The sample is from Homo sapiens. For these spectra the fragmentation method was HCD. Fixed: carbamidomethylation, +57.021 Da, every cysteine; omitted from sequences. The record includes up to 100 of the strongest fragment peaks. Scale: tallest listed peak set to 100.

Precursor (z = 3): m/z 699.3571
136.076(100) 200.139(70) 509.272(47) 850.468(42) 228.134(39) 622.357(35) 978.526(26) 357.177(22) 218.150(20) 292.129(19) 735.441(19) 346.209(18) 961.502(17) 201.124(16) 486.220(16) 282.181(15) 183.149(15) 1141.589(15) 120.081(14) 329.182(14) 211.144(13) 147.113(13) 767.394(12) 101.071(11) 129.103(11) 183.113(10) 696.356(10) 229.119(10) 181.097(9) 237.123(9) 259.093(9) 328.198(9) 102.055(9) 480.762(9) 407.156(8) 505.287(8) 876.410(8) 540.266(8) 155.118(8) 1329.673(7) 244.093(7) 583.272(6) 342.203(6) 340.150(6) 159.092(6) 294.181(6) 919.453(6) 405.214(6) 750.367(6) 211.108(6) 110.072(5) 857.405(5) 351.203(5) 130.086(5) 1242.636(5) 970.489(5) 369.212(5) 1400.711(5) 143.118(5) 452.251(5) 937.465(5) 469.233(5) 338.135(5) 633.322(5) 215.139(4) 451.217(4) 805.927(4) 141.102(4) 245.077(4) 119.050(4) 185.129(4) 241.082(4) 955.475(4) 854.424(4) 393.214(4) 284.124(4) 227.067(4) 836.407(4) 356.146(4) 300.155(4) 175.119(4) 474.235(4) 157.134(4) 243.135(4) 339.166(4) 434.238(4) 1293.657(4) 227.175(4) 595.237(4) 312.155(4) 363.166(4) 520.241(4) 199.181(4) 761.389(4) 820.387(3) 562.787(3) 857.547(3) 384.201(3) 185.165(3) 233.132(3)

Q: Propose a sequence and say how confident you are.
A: NLEEPLASTYQDILYQAK (firm)

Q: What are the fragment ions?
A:
136.076  immonium Y
200.139  a2
509.272  y4
850.468  y7
228.134  b2
622.357  y5
978.526  y8
357.177  b3
218.150  y2
292.129  YQ internal
735.441  y6
346.209  y3
961.502  y8-NH3
201.124  y2-NH3
486.220  b4
282.181  PLA internal
183.149  PL-CO internal
1141.589  y9
329.182  a3
211.144  PL internal
147.113  y1
767.394  b7
101.071  immonium Q
129.103  y1-H2O
696.356  b6
229.119  DI internal
259.093  EE internal
328.198  y3-H2O
102.055  immonium E
480.762  y8-H2O++
407.156  YQD internal
1329.673  y11
244.093  QD internal
583.272  b5
342.203  DIL internal
340.150  b3-NH3
405.214  LYQ internal
750.367  b7-NH3
211.108  b2-NH3
130.086  y1-NH3
1242.636  y10
369.212  PLAS internal
1400.711  y12
937.465  b9-H2O
469.233  LEEP internal
338.135  EEP-H2O internal
633.322  PLASTY internal
215.139  LE-CO internal
805.927  y14++
185.129  LA internal
241.082  EE-H2O internal
955.475  b9
854.424  b8
356.146  EEP internal
157.134  LA-CO internal
243.135  LE internal
339.166  b3-H2O
227.175  IL internal
363.166  YQA internal
520.241  YQDI internal
199.181  IL-CO internal
562.787  y9-NH3++

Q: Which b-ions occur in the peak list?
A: b2, b3, b4, b5, b6, b7, b8 and b9.

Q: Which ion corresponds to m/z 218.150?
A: m/z 218.150 is identified as y2, representing the last 2 residues (AK), charge 1+.

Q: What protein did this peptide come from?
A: Ras GTPase-activating-like protein IQGAP1 (IQGAP1, P46940), residues 249 to 266.

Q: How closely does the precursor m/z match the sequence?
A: The error is +1.0 ppm, given a calculated m/z of 699.3564.